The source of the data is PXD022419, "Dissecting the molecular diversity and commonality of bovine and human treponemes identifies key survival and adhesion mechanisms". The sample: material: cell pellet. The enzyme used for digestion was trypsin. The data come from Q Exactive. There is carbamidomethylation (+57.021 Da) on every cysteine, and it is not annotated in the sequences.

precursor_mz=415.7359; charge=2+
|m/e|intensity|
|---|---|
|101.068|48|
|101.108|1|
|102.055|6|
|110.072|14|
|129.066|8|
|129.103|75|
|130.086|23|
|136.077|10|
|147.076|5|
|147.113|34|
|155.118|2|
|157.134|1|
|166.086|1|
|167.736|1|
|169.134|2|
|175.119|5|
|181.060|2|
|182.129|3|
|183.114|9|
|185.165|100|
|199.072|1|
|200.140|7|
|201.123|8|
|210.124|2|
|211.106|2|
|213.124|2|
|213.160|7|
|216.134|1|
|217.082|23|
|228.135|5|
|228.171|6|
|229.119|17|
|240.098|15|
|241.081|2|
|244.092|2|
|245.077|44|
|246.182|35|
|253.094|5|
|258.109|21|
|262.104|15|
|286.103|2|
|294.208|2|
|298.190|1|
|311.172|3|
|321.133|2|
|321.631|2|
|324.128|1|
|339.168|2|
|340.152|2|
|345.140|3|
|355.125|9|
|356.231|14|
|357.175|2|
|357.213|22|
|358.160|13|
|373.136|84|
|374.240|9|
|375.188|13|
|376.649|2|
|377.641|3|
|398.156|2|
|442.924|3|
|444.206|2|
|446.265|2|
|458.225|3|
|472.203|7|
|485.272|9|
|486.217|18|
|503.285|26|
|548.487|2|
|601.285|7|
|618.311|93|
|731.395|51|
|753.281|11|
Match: VLDEQVK
Estimated confidence: 0.99
Also possible: none close
Mods: none
Molecular formula: C36H63N9O13
Theoretical neutral mass: 829.4545 Da
Error: +3.3 ppm
Intensity explained: 80%
Backbone bonds with an ion: 6 of 6
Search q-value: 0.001
Source protein: V-type ATP synthase subunit D (FUT82_04625, A0AAE6IT00)
Location: 135-141
Neutral mass: 829.457 Da
Order not shown by the fragments: none
What each peak is: 101.108 -> K immonium, 102.055 -> E immonium, 129.103 -> y1-H2O, 130.086 -> y1-NH3, 147.113 -> y1, 185.165 -> a2, 200.140 -> int QV-CO, 201.123 -> int LD-CO, 213.160 -> b2, 217.082 -> int DE-CO, 228.135 -> int QV, 228.171 -> y2-H2O, 229.119 -> int LD, 240.098 -> int EQ-H2O, 245.077 -> int DE, 246.182 -> y2, 258.109 -> int EQ, 339.168 -> int EQV-H2O, 340.152 -> int LDE-H2O, 355.125 -> int DEQ-H2O, 356.231 -> y3-H2O, 357.175 -> int EQV, 357.213 -> y3-NH3, 358.160 -> int LDE, 373.136 -> int DEQ, 374.240 -> y3, 472.203 -> int DEQV, 485.272 -> y4-H2O, 486.217 -> int LDEQ, 503.285 -> y4, 601.285 -> y5-NH3, 618.311 -> y5, 731.395 -> y6